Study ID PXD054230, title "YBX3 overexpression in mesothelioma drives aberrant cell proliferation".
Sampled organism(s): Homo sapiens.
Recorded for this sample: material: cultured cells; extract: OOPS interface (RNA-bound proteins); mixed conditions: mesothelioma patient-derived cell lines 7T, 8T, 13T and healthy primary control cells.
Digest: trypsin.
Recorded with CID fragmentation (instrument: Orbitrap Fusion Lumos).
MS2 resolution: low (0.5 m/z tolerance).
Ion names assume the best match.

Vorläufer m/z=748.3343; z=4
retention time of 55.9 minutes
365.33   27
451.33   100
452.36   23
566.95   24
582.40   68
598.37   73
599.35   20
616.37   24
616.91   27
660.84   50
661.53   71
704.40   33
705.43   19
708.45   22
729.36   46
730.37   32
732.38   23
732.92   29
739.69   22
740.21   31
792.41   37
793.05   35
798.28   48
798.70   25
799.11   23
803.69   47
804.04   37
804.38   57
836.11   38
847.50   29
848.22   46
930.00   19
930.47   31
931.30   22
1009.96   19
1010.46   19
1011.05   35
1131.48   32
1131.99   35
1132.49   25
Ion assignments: y(1) = 451.33, y(2) = 598.37, y(3) = 729.36, y(3)²⁺ = 365.33, y(6)²⁺ = 566.95, y(10)²⁺ = 792.41, y(11)²⁺ = 836.11, b(10)²⁺ = 660.84, b(11)²⁺ = 704.40, b(14)²⁺ = 848.22, b(15)²⁺ = 930.00, b(16)²⁺ = 1009.96, b(18)²⁺ = 1131.48, y(2) iso1 = 599.35
Plausible peptides:
  (+304.21)-QHMDSSTSAASSSNYC(+57.02)N(+0.98)QMM(+15.99)K(+304.21), probability 0.70
  (+304.21)-QHMDSSTSAASSSNYC(+57.02)NQ(+0.98)MM(+15.99)K(+304.21), probability 0.15
Same sequence; the site is what is uncertain.
Organism: Bos taurus
Observed mass: 2989.308 Da